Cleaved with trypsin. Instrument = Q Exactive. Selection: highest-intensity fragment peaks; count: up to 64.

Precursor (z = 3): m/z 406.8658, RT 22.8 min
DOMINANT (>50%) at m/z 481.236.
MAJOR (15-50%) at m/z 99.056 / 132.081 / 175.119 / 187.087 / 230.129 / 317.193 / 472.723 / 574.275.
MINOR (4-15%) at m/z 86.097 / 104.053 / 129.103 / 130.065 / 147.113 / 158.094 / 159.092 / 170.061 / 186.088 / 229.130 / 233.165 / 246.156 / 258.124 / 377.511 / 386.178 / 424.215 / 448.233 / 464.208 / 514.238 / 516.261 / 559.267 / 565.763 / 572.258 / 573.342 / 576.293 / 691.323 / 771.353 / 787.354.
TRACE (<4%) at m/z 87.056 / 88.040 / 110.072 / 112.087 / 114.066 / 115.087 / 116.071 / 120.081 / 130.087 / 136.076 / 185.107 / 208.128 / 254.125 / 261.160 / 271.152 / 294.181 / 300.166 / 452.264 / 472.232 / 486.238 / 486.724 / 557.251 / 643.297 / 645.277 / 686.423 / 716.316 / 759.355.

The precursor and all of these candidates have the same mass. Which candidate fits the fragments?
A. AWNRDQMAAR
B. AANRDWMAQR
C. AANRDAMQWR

A, sequence AWNRDQMAAR. How many b and y ions match? 13 for A, 3 for B and 3 for C.

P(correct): 0.99
Identified fragments: N immonium at 87.056, D immonium at 88.040, M immonium at 104.053, R-NH3 immonium at 112.087, y1-NH3 at 158.094, W immonium at 159.092, y1 at 175.119, y2-NH3 at 229.130, a2 at 230.129, y2 at 246.156, b2 at 258.124, NR internal at 271.152, y3-NH3 at 300.166, y3 at 317.193, b6++ at 386.178, y7++ at 424.215, y4 at 448.233, y8-H2O++ at 472.232, y8-NH3++ at 472.723, y8++ at 481.236, NRDQ internal at 514.238, y5-NH3 at 559.267, y9-NH3++ at 565.763, WNRD internal at 572.258, y9++ at 574.275, y5 at 576.293, b5 at 643.297, y6 at 691.323, b6 at 771.353